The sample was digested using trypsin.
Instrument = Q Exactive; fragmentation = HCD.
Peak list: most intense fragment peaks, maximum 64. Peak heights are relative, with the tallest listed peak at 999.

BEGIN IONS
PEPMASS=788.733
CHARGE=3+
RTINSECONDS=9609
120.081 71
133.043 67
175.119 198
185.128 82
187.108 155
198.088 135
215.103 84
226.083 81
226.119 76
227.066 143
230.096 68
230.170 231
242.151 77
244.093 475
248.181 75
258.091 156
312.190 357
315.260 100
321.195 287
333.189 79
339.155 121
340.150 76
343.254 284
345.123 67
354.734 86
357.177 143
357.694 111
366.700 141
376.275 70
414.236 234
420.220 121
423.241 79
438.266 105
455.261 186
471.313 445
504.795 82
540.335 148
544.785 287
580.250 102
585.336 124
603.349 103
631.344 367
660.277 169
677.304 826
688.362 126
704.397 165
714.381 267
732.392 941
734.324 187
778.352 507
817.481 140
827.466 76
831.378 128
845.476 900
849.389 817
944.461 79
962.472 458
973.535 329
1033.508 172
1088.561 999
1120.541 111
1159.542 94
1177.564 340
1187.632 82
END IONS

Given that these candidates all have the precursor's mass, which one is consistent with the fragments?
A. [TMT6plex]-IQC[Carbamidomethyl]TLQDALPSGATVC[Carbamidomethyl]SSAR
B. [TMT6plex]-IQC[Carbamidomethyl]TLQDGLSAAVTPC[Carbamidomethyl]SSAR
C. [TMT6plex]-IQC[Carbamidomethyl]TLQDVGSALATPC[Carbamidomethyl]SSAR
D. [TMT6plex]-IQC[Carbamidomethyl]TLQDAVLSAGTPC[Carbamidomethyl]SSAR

Which one? C, [TMT6plex]-IQC[Carbamidomethyl]TLQDVGSALATPC[Carbamidomethyl]SSAR. Ion matches (b and y): 11 for A, 14 for B, 20 for C and 14 for D.

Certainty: 0.99
Fragment annotation: imm. C(cam) at 133.043; y1 at 175.119; internal AL at 185.128; internal DV-CO at 187.108; internal DV at 215.103; internal PC[Carbamidomethyl]-CO at 230.096; intact tag at 230.170; internal LQ at 242.151; internal QD at 244.093; internal PC[Carbamidomethyl] at 258.091; a1 at 315.260; y3 at 333.189; y6++ at 339.155; b1 at 343.254; internal PC[Carbamidomethyl]S at 345.123; internal LQD at 357.177; y4 at 420.220; b2 at 471.313; y5 at 580.250; a3 at 603.349; b3 at 631.344; y6-NH3 at 660.277; y6 at 677.304; a4 at 704.397; b4-H2O at 714.381; b4 at 732.392; y7 at 778.352; a5 at 817.481; b5-H2O at 827.466; y8-H2O at 831.378; b5 at 845.476; y8 at 849.389; y9-H2O at 944.461; y9 at 962.472; b6 at 973.535; y10 at 1033.508; b7 at 1088.561; y11 at 1120.541; y12 at 1177.564; b8 at 1187.632